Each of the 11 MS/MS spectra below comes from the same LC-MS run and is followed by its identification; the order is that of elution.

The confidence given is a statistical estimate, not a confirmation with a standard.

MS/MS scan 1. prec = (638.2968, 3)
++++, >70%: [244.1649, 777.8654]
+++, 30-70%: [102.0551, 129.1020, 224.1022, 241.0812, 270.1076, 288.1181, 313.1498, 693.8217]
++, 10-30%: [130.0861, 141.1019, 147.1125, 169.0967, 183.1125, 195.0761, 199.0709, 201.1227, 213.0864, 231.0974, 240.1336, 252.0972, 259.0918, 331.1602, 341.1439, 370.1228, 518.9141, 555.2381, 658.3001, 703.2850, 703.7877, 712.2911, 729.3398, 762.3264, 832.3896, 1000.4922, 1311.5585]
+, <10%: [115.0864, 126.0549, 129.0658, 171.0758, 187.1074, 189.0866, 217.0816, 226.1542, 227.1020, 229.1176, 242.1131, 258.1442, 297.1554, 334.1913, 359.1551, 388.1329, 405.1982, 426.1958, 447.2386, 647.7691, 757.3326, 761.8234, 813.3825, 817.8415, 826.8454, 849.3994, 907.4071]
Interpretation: ESAAPAAGEEPSKEEGEPK - high, 99%
Molecular formula: C79H125N21O34; Calculated mass: 1911.8698 Da
Peak assignments: {"a(1)": 102.0551, "internal AG": 129.0658, "y(1)-18": 129.1020, "y(1)-17": 130.0861, "internal AP-28": 141.1019, "y(1)": 147.1125, "internal AP": 169.0967, "y(3)^2+": 187.1074, "a(2)": 189.0866, "b(2)-18": 199.0709, "b(2)": 217.0816, "y(2)-18": 226.1542, "internal EP": 227.1020, "internal EE-28": 231.0974, "internal AAP": 240.1336, "internal EE-18": 241.0812, "y(2)": 244.1649, "internal KE": 258.1442, "internal EE": 259.0918, "b(3)-18": 270.1076, "b(3)": 288.1181, "internal PAAG": 297.1554, "a(4)": 331.1602, "b(4)-18": 341.1439, "b(4)": 359.1551, "internal PAAGE": 426.1958, "internal PAAGEE": 555.2381, "y(12)^2+": 658.3001, "y(13)^2+": 693.8217, "y(14)^2+": 729.3398, "b(16)-17^2+": 762.3264, "y(15)^2+": 777.8654, "y(16)^2+": 813.3825, "b(17)-17^2+": 826.8454, "y(9)": 1000.4922}

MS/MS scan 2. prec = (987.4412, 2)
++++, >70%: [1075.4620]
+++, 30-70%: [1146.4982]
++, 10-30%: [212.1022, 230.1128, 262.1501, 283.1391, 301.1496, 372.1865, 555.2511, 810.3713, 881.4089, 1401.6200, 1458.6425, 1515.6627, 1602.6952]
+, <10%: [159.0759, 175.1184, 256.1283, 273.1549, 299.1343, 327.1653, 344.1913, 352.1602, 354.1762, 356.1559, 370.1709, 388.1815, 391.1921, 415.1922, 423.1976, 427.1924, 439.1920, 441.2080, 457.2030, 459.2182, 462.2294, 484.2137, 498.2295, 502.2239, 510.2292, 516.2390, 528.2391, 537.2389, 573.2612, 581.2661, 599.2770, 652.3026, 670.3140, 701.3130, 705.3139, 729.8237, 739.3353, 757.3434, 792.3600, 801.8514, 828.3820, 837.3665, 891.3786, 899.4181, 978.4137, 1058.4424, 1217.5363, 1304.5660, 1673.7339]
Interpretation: ASAAASGGPSAAPSGENEAESR - high, 99%
Molecular formula: C77H124N26O35; Calculated mass: 1972.8722 Da
Peak assignments: {"b(2)": 159.0759, "y(1)": 175.1184, "b(3)-18": 212.1022, "b(3)": 230.1128, "internal PSA": 256.1283, "y(2)": 262.1501, "a(4)": 273.1549, "b(4)-18": 283.1391, "internal SGGP": 299.1343, "b(4)": 301.1496, "internal PSAA": 327.1653, "a(5)": 344.1913, "b(5)-18": 354.1762, "b(5)": 372.1865, "y(3)": 391.1921, "b(6)-18": 441.2080, "b(6)": 459.2182, "y(4)": 462.2294, "b(7)-18": 498.2295, "b(7)": 516.2390, "b(8)-18": 555.2511, "b(8)": 573.2612, "b(9)-18": 652.3026, "b(9)": 670.3140, "y(14)^2+": 701.3130, "y(6)": 705.3139, "y(15)^2+": 729.8237, "b(10)-18": 739.3353, "b(10)": 757.3434, "y(17)^2+": 801.8514, "b(11)-18": 810.3713, "b(11)": 828.3820, "y(18)^2+": 837.3665, "b(12)-18": 881.4089, "y(8)": 891.3786, "b(12)": 899.4181, "y(9)": 978.4137, "y(10)-17": 1058.4424, "y(10)": 1075.4620, "y(11)": 1146.4982, "y(12)": 1217.5363, "y(13)": 1304.5660, "y(14)": 1401.6200, "y(15)": 1458.6425, "y(16)": 1515.6627, "y(17)": 1602.6952, "y(18)": 1673.7339}

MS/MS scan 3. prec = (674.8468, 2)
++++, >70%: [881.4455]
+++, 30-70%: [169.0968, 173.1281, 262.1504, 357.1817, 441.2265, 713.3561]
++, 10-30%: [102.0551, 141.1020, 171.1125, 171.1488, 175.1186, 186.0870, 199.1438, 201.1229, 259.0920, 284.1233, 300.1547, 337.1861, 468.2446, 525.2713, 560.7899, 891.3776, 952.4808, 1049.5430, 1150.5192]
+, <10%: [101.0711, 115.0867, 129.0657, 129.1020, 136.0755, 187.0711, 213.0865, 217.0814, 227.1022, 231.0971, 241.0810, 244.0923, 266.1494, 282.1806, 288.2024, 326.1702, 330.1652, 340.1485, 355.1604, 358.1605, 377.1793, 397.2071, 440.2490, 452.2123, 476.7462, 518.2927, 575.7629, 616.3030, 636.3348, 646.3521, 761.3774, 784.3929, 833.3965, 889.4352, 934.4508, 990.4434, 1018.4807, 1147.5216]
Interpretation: LGEPAPAPPAADSR - high, 99%
Molecular formula: C58H93N17O20; Calculated mass: 1347.6783 Da
Peak assignments: {"immonium E": 102.0551, "internal PA-28": 141.1020, "internal PA": 169.0968, "b(2)": 171.1125, "y(1)": 175.1186, "internal GE": 187.0711, "internal EP": 227.1022, "y(2)": 262.1504, "internal PAP": 266.1494, "internal GEP": 284.1233, "b(3)": 300.1547, "internal PAPA": 337.1861, "internal GEPA": 355.1604, "y(7)^2+": 357.1817, "y(3)": 377.1793, "b(4)": 397.2071, "a(5)": 440.2490, "y(9)^2+": 441.2265, "internal PPAAD": 452.2123, "b(5)": 468.2446, "y(10)^2+": 476.7462, "y(11)^2+": 525.2713, "y(6)": 616.3030, "b(7)": 636.3348, "y(7)": 713.3561, "y(8)": 784.3929, "y(9)": 881.4455, "y(10)": 952.4808, "y(11)": 1049.5430}

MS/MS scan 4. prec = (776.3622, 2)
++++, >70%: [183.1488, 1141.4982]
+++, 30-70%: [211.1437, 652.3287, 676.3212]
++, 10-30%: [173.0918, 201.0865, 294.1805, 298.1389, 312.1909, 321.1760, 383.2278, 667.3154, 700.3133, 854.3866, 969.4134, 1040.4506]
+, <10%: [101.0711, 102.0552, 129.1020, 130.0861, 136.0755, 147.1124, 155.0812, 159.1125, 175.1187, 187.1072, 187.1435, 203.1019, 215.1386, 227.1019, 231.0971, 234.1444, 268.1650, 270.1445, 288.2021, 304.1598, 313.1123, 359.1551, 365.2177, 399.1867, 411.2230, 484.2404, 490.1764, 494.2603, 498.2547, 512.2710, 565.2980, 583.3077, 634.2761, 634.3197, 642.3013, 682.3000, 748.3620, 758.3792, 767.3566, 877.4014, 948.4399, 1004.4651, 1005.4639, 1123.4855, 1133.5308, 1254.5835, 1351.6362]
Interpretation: AEPITADSDPAYSSK - high, 99%
Molecular formula: C66H102N16O27; Calculated mass: 1550.7100 Da
Peak assignments: {"immonium E": 102.0552, "y(1)-18": 129.1020, "y(1)-17": 130.0861, "immonium Y": 136.0755, "y(1)": 147.1124, "a(2)": 173.0918, "internal PI-28": 183.1488, "internal IT-28": 187.1435, "b(2)": 201.0865, "internal PI": 211.1437, "internal IT": 215.1386, "internal EP": 227.1019, "y(2)": 234.1444, "a(3)": 270.1445, "internal PIT-18": 294.1805, "b(3)": 298.1389, "internal PIT": 312.1909, "y(3)": 321.1760, "a(4)": 383.2278, "b(4)": 411.2230, "y(4)": 484.2404, "b(5)-18": 494.2603, "internal PITAD": 498.2547, "b(5)": 512.2710, "b(6)-18": 565.2980, "b(6)": 583.3077, "y(6)-18": 634.3197, "y(6)": 652.3287, "y(13)-18^2+": 667.3154, "y(13)^2+": 676.3212, "y(7)": 767.3566, "y(8)": 854.3866, "y(9)": 969.4134, "y(10)": 1040.4506, "y(11)-18": 1123.4855, "y(11)": 1141.4982, "y(12)": 1254.5835, "y(13)": 1351.6362}

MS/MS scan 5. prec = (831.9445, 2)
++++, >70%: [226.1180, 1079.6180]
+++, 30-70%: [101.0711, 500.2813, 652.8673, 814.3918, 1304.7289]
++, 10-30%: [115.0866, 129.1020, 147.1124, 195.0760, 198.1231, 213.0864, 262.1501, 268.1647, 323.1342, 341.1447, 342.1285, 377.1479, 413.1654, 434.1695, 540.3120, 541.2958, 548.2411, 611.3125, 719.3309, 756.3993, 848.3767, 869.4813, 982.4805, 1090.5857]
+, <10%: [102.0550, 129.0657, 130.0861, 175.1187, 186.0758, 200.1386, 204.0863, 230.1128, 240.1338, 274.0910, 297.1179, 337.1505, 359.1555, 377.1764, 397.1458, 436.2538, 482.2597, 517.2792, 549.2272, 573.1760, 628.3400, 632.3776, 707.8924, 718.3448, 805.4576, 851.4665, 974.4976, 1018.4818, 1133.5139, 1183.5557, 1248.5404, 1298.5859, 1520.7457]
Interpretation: QTQ[Deamidated]PQPLLQQPQQK - fairly high, 85%; else Q[Deamidated]TQPQPLLQQPQQK - very low, 15%
The peaks do not settle the modification site.
Molecular formula: C72H119N21O24; Calculated mass: 1661.8737 Da
Peak assignments (first sequence): {"a(1)": 101.0711, "y(1)-18": 129.1020, "y(1)-17": 130.0861, "y(1)": 147.1124, "internal PQ-28": 198.1231, "b(2)-17": 213.0864, "internal PQ": 226.1180, "b(2)": 230.1128, "b(3)-18": 341.1447, "b(3)-17": 342.1285, "b(3)": 359.1555, "internal PQPL": 436.2538, "y(4)": 500.2813, "y(9)^2+": 540.3120, "y(5)-17": 611.3125, "y(5)": 628.3400, "y(11)^2+": 652.8673, "y(6)": 756.3993, "y(7)": 869.4813, "y(9)": 1079.6180, "y(11)": 1304.7289}

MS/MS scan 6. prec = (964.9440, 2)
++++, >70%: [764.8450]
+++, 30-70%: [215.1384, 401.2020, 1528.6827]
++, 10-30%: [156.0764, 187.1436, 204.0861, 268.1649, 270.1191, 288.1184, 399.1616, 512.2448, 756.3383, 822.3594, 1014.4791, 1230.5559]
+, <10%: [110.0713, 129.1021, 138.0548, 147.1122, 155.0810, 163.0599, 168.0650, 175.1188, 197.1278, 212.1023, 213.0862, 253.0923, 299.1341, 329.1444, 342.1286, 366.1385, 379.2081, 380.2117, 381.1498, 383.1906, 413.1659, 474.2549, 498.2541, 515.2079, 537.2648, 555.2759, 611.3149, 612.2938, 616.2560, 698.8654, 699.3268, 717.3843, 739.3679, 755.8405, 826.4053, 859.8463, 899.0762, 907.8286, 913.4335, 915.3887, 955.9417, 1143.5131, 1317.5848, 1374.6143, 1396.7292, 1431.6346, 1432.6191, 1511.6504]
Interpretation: LTADPGGSSETSSQVLENH - high, 99%
Molecular formula: C78H125N23O34; Calculated mass: 1927.8759 Da
Peak assignments: {"immonium H": 110.0713, "internal PG": 155.0810, "y(1)": 156.0764, "a(2)": 187.1436, "b(2)-18": 197.1278, "internal PGG": 212.1023, "internal DP": 213.0862, "b(2)": 215.1384, "y(2)-17": 253.0923, "b(3)-18": 268.1649, "y(2)": 270.1191, "internal TAD": 288.1184, "internal PGGS": 299.1341, "y(3)-18": 381.1498, "b(4)-18": 383.1906, "y(3)": 399.1616, "b(4)": 401.2020, "b(5)": 498.2541, "y(4)": 512.2448, "internal PGGSSE": 515.2079, "b(6)-18": 537.2648, "b(6)": 555.2759, "y(5)": 611.3149, "b(7)": 612.2938, "b(8)": 699.3268, "y(6)": 739.3679, "y(15)-18^2+": 755.8405, "y(15)-17^2+": 756.3383, "y(15)^2+": 764.8450, "y(16)^2+": 822.3594, "y(7)": 826.4053, "y(8)": 913.4335, "prec-18^2+": 955.9417, "y(9)": 1014.4791, "y(10)": 1143.5131, "y(11)": 1230.5559, "y(12)": 1317.5848, "y(13)": 1374.6143, "y(14)": 1431.6346, "y(15)-17": 1511.6504, "y(15)": 1528.6827}

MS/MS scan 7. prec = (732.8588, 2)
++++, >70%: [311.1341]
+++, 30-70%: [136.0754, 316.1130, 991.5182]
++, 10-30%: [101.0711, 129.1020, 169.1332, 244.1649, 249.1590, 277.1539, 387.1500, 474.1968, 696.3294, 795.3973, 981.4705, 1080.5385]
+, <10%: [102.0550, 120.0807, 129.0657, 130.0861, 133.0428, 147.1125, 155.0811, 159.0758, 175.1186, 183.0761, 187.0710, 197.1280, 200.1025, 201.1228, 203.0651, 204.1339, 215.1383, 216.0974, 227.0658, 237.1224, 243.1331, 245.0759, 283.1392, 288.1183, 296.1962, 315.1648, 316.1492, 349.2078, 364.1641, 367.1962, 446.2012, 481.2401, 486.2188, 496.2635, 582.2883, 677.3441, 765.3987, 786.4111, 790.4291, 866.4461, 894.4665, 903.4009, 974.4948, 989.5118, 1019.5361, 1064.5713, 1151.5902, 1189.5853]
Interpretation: [Gln->pyro-Glu]-QAQYPVVNTNYGK - high, 99%
Molecular formula: C66H97N17O21; Calculated mass: 1463.7045 Da
Peak assignments: {"immonium Q": 101.0711, "y(1)-18": 129.1020, "y(1)-17": 130.0861, "immonium Y": 136.0754, "y(1)": 147.1125, "a(2)": 155.0811, "internal PV-28": 169.1332, "b(2)": 183.0761, "internal PV": 197.1280, "internal AQ": 200.1025, "y(2)": 204.1339, "internal NT": 216.0974, "a(3)": 283.1392, "internal PVV": 296.1962, "b(3)": 311.1341, "internal VNT": 315.1648, "y(3)": 367.1962, "a(4)": 446.2012, "b(4)": 474.1968, "y(4)": 481.2401, "y(9)^2+": 496.2635, "y(5)": 582.2883, "y(12)^2+": 677.3441, "y(6)": 696.3294, "y(7)": 795.3973, "y(8)": 894.4665, "y(9)-17": 974.4948, "y(9)": 991.5182}

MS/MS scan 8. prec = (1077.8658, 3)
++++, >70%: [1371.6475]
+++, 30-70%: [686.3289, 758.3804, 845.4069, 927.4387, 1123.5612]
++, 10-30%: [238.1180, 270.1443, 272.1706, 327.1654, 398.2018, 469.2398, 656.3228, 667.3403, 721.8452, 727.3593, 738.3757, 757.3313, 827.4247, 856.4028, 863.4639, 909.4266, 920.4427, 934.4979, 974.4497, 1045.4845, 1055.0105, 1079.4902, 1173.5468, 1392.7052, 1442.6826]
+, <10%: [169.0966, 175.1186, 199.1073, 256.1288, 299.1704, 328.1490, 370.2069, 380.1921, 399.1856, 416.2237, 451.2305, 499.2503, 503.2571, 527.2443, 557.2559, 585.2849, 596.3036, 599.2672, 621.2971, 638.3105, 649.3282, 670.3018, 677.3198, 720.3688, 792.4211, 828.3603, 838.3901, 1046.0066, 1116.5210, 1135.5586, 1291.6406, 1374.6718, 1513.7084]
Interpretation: VASPTEAAEAPVPATPTGAAAPTGAAESPGTSGSPR - high, 99%
Molecular formula: C136H219N39O52; Calculated mass: 3230.5691 Da
Peak assignments: {"internal AP": 169.0966, "y(1)": 175.1186, "internal PT": 199.1073, "internal ASP-18": 238.1180, "internal ASP": 256.1288, "internal PAT": 270.1443, "y(2)": 272.1706, "internal PTGA": 327.1654, "internal PTE": 328.1490, "internal PTGAA": 398.2018, "internal PTEA": 399.1856, "y(4)": 416.2237, "internal PTGAAA": 469.2398, "y(5)": 503.2571, "internal PTGAAE": 527.2443, "b(6)": 585.2849, "internal PTEAAE": 599.2672, "b(7)-18": 638.3105, "b(7)": 656.3228, "y(15)-18^2+": 677.3198, "y(15)^2+": 686.3289, "y(16)^2+": 721.8452, "b(8)": 727.3593, "y(8)": 758.3804, "b(9)-18": 838.3901, "y(9)": 845.4069, "b(9)": 856.4028, "b(10)-18": 909.4266, "y(21)^2+": 920.4427, "b(10)": 927.4387, "y(10)": 974.4497, "y(11)": 1045.4845, "y(24)-18^2+": 1046.0066, "y(24)^2+": 1055.0105, "y(12)": 1116.5210, "b(12)": 1123.5612, "y(13)": 1173.5468, "b(14)": 1291.6406, "y(15)": 1371.6475, "b(15)": 1392.7052, "y(16)": 1442.6826, "y(17)": 1513.7084}

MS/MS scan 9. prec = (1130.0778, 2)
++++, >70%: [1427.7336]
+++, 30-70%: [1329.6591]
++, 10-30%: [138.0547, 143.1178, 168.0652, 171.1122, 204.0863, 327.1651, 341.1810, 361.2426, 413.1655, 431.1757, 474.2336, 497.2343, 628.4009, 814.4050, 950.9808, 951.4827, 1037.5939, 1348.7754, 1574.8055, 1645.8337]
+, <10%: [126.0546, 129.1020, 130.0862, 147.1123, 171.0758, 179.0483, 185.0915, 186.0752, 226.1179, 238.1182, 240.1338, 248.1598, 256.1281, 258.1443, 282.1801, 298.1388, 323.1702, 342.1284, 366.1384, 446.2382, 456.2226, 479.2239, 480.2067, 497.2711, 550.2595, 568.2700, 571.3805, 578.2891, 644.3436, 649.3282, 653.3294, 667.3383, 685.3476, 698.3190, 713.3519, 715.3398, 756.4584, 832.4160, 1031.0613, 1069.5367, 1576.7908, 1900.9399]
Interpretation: AVSTPSAAFPSDATAEQGPILTK - high, 99%
Molecular formula: C99H159N25O35; Calculated mass: 2258.1430 Da
Peak assignments: {"y(1)-18": 129.1020, "y(1)-17": 130.0862, "a(2)": 143.1178, "y(1)": 147.1123, "b(2)": 171.1122, "internal PS": 185.0915, "internal PSA-18": 238.1182, "b(3)-18": 240.1338, "y(2)": 248.1598, "internal PSA": 256.1281, "b(3)": 258.1443, "internal PSAA": 327.1651, "b(4)-18": 341.1810, "y(3)": 361.2426, "internal PSAAF": 474.2336, "y(5)": 571.3805, "y(6)": 628.4009, "b(8)-18": 667.3383, "b(8)": 685.3476, "y(7)": 756.4584, "b(9)-18": 814.4050, "b(9)": 832.4160, "y(19)^2+": 950.9808, "y(19)^2+ M+1": 951.4827, "y(14)": 1427.7336, "y(15)": 1574.8055, "y(16)": 1645.8337}

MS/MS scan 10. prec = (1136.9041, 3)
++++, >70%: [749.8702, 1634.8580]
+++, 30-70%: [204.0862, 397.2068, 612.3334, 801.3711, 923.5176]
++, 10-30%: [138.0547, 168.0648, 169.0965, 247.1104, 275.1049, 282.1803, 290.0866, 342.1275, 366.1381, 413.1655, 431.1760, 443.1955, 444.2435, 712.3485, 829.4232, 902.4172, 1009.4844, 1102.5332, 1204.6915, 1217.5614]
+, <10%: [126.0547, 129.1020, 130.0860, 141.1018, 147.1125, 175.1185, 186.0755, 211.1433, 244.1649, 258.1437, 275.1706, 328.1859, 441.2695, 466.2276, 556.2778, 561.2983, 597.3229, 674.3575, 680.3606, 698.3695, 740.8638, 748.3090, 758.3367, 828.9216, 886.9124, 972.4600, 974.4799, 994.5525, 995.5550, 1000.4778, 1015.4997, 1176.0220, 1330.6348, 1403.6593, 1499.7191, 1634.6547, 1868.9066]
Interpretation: [Acetyl]-AVEEGIVLGGGC[Carbamidomethyl]ALLRC[Carbamidomethyl]IPALDSLTPANEDQK - fairly high, 90%
Molecular formula: C145H242N40O50S2; Calculated mass: 3407.7065 Da
Peak assignments: {"y(1)-18": 129.1020, "y(1)-17": 130.0860, "y(1)": 147.1125, "y(2)-17": 258.1437, "y(2)": 275.1706, "internal IPA": 282.1803, "internal PALD": 397.2068, "y(8)-17^2+": 443.1955, "internal PALDSL": 597.3229, "y(14)-18^2+": 740.8638, "y(14)^2+": 749.8702, "y(7)": 801.3711, "y(8)": 902.4172, "y(9)": 1015.4997, "y(10)": 1102.5332, "y(11)": 1217.5614, "y(12)": 1330.6348}

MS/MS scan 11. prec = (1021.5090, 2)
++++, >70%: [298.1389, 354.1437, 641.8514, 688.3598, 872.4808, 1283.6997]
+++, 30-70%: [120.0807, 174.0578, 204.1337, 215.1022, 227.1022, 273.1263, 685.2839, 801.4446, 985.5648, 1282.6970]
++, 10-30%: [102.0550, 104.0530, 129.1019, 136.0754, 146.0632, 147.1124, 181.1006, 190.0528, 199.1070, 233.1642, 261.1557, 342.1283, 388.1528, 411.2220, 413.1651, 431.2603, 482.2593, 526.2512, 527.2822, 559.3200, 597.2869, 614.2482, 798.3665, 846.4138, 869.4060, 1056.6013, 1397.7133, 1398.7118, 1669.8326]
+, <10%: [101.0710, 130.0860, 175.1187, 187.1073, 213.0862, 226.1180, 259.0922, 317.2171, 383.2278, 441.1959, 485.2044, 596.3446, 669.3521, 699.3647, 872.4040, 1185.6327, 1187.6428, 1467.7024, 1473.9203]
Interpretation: PDVSM[Oxidation]VDPEALAIEQNLGK - high, 99%
Molecular formula: C87H144N22O32S; Calculated mass: 2041.0038 Da
Peak assignments: {"immonium Q": 101.0710, "immonium E": 102.0550, "immonium M": 104.0530, "y(1)-18": 129.1019, "y(1)-17": 130.0860, "y(1)": 147.1124, "y(2)-17": 187.1073, "y(2)": 204.1337, "b(2)": 213.0862, "internal PEA": 298.1389, "y(3)": 317.2171, "internal DPE": 342.1283, "internal PEAL": 411.2220, "internal DPEA": 413.1651, "y(4)": 431.2603, "internal VDPE": 441.1959, "internal PEALA": 482.2593, "y(5)": 559.3200, "y(12)^2+": 641.8514, "y(6)": 688.3598, "y(13)^2+": 699.3647, "y(7)": 801.4446, "y(8)": 872.4808, "y(9)": 985.5648, "y(10)": 1056.6013, "y(11)": 1185.6327, "y(12)": 1282.6970, "y(12) M+1": 1283.6997, "y(13)": 1397.7133, "y(13) M+1": 1398.7118}

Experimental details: The sample was sourced from Homo sapiens. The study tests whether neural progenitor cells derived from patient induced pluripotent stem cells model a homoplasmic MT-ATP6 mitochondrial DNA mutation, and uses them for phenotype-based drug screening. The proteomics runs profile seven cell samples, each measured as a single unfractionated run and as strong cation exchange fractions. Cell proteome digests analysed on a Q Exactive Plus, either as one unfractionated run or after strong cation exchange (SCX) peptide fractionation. Sample conditions: method: strong cation exchange fractionation; extract: strong cation exchange peptide fraction; fraction: SCX fraction 2. MS2 fragmentation method: HCD.